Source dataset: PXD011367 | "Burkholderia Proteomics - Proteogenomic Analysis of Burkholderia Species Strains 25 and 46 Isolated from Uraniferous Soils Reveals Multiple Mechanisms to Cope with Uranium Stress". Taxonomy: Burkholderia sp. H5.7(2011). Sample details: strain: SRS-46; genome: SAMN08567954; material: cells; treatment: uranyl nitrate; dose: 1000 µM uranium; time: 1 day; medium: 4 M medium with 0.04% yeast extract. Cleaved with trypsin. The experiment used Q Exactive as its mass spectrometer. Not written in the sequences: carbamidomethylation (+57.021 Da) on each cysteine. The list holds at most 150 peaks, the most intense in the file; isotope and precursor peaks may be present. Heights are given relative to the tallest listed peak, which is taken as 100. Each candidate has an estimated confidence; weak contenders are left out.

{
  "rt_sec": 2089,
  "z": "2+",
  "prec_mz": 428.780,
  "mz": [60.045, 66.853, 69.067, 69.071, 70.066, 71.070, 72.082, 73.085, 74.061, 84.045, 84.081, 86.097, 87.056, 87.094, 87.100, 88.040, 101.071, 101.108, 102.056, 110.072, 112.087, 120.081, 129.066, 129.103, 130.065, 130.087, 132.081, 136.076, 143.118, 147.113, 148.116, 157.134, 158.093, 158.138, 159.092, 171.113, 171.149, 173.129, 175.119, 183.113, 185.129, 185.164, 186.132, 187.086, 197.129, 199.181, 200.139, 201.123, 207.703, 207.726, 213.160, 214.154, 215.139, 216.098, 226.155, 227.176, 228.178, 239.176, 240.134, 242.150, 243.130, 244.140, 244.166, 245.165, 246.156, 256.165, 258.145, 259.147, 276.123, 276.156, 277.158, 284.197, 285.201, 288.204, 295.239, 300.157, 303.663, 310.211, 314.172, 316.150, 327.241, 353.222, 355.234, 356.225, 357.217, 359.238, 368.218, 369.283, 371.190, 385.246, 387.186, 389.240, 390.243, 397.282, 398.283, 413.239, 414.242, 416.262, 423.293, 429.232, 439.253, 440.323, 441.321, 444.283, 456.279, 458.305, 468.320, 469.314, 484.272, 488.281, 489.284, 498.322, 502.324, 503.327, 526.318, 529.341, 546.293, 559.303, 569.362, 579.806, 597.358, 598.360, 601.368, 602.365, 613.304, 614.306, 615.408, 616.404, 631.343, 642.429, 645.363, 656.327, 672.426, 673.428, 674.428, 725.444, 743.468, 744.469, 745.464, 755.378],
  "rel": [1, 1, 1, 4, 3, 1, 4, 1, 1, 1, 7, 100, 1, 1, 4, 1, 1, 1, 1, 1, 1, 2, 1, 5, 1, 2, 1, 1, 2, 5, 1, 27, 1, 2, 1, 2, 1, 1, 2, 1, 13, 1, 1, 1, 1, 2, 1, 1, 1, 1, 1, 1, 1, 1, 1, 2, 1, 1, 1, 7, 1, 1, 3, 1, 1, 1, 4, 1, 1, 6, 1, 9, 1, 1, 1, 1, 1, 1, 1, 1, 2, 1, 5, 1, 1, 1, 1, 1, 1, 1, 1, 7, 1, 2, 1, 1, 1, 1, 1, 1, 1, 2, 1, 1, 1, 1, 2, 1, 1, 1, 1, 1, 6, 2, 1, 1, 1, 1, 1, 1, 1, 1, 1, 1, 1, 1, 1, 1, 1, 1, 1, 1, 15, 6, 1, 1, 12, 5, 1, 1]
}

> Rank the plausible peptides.
1. IAGILLEK: 0.99

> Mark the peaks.
- 86.097: immonium L/I
- 157.134: a2
- 672.426: y6
- 185.129: b2
- 743.468: y7
- 284.197: internal-GIL
- 84.081: immonium K-NH3
- 389.240: y3
- 242.150: b3
- 673.428: y6 13C
- 502.324: y4
- 276.156: y2
- 744.469: y7 13C
- 355.234: b4
- 147.113: y1
- 129.103: y1-H2O
- 87.100: immonium L/I 13C
- 258.145: y2-H2O
- 327.241: a4
- 227.176: internal-IL
- 171.113: internal-GI
- 143.118: internal-GI-CO
- 130.087: y1-NH3
- 158.138: a2 13C
- 440.323: a5
- 397.282: internal-GILL
- 468.320: b5
- 199.181: internal-IL-CO
- 503.327: y4 13C
- 390.243: y3 13C
- 186.132: b2 13C
- 285.201: internal-GIL 13C
- 615.408: y5
- 277.158: y2 13C
- 259.147: y2-H2O 13C
- 84.045: immonium E-H2O
- 214.154: a3
- 674.428: y6 13C2
- 102.056: immonium E
- 398.283: internal-GILL 13C
- 101.108: immonium K
- 129.066: internal-AG
- 228.178: internal-IL 13C
- 101.071: internal-AG-CO
- 148.116: y1 13C

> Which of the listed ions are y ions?
y1, y2, y3, y4, y5, y6 and y7.

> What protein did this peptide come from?
Holliday junction branch migration complex subunit RuvA (ruvA, A0A095F3L6, Burkholderia cepacia), residues 5 to 12; the same sequence is also encoded elsewhere (other genes: 1).